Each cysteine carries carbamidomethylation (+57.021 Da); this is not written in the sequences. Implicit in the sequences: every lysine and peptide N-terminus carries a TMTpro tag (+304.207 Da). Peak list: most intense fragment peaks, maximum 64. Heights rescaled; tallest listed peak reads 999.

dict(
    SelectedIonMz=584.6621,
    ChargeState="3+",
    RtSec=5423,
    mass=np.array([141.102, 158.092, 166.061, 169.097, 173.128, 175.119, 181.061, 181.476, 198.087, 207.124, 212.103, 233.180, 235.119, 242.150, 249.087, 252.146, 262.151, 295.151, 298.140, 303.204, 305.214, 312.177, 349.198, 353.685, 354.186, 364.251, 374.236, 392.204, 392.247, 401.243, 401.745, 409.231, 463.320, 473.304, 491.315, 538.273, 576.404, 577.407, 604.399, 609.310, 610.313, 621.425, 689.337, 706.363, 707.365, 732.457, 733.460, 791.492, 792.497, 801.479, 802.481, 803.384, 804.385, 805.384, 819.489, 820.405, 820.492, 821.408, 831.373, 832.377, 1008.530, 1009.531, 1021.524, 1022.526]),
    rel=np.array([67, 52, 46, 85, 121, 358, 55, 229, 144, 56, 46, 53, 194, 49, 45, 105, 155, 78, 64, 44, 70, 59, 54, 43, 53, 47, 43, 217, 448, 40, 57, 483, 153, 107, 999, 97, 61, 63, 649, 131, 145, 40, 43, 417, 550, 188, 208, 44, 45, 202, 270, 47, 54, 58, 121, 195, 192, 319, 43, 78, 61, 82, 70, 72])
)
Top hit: SVLQSINPAEPHR - high
Modifications: only the fixed ones
Formula: C70[13C]7H127N21[15N]2O23
Intensity explained: 62%
Bond coverage: 12 of 12
Source protein: Semaphorin-7A (Sema7a, Q9QUR8)
Location: 525-537
Organism: Mus musculus
Neutral mass: 1750.964 Da
Annotated peaks:
* 491.315 = b_2
* 604.399 = b_3
* 409.231 = y_3
* 392.247 = b_1
* 706.363 = y_6
* 175.119 = y_1
* 392.204 = y_3-NH3
* 801.479 = b_5-H2O
* 820.405 = y_7
* 235.119 = internal PH
* 732.457 = b_4
* 463.320 = a_2
* 609.310 = y_5
* 819.489 = b_5
* 473.304 = b_2-H2O
* 538.273 = y_4
* 169.097 = internal PA
* 295.151 = y_2-NH3
* 305.214 = tag ion
* 141.102 = internal PA-CO
* 298.140 = internal PAE
* 576.404 = a_3
* 312.177 = y_2
* 207.124 = internal PH-CO
* 158.092 = y_1-NH3
* 242.150 = internal LQ
* 364.251 = a_1
* 803.384 = y_7-NH3
* 212.103 = internal NP
* 792.497 = a_5 iso1
* 791.492 = a_5
* 689.337 = y_6-NH3
* 353.685 = y_6^2

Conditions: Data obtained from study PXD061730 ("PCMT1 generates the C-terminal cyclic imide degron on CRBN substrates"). The study covers Homo sapiens and Mus musculus. Sample details: run type: fraction series; material: hippocampus; tmt channels: wild type and Crbn knockout mice (4 each); fraction: 14. Digestion enzyme: trypsin. Run on Orbitrap Eclipse, fragmented with HCD.